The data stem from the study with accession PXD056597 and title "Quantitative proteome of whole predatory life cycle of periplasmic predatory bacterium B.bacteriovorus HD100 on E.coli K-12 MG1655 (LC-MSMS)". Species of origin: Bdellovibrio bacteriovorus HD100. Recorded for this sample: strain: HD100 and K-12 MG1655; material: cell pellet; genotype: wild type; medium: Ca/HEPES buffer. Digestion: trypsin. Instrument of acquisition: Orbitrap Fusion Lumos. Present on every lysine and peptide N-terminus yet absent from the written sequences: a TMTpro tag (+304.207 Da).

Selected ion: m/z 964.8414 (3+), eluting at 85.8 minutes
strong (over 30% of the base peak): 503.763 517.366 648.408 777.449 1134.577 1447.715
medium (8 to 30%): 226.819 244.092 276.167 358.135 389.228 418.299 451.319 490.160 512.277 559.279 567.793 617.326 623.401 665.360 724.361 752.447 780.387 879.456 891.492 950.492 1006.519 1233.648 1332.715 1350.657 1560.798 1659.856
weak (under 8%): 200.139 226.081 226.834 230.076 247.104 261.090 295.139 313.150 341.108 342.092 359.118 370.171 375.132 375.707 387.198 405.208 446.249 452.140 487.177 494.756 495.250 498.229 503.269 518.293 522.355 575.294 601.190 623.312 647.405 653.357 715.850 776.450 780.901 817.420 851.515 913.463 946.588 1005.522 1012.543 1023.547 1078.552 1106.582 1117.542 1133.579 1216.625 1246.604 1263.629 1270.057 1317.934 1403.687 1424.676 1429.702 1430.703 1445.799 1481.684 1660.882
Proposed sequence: LVMENDQVVLPSQGQAVDFLETR
Confidence: secure
Modified residues: only the fixed ones
Calculated monoisotopic mass: 2891.5023 Da
Matched intensity: 68%
Stretches of unproven order: Q13-G14, T22-R23
Assignments:
- y2, 276.167
- y3, 405.208
- y4, 518.293
- y5, 665.360
- y6, 780.387
- y7, 879.456
- y8, 950.492
- y9, 1078.552
- y11, 1263.629
- y12, 1350.657
- y13, 1447.715
- y13²⁺, 724.361
- y14, 1560.798
- y14²⁺, 780.901
- y15, 1659.856
- b1, 418.299
- b2, 517.366
- b3, 648.408
- b4, 777.449
- b5, 891.492
- b6, 1006.519
- b7, 1134.577
- b8, 1233.648
- b9, 1332.715
- b10, 1445.799
- y3-H2O, 387.198
- y11-NH3, 1246.604
- y11-H2O²⁺, 623.312
- y13-H2O, 1429.702
- y13-NH3²⁺, 715.850
- b7-NH3, 1117.542
- b8-NH3, 1216.625
- a7, 1106.582
- int. EN-H2O, 226.081
- int. ND, 230.076
- int. EN, 244.092
- int. ME, 261.090
- int. PSQ-H2O, 295.139
- int. PSQ, 313.150
- int. END-H2O, 341.108
- int. NDQ, 358.135
- int. END, 359.118
- int. PSQG, 370.171
- int. MEN, 375.132
- int. ENDQ, 487.177
- int. MEND, 490.160
- int. PSQGQ, 498.229
Likely interfering peptide: FSNPYVSAELGYTDEVIEPAMTR, 3+, precursor 965.15. Ions: y5 575.294, b3 653.357, y7 817.420, b6 1012.543, y12 1424.676, y13 1481.684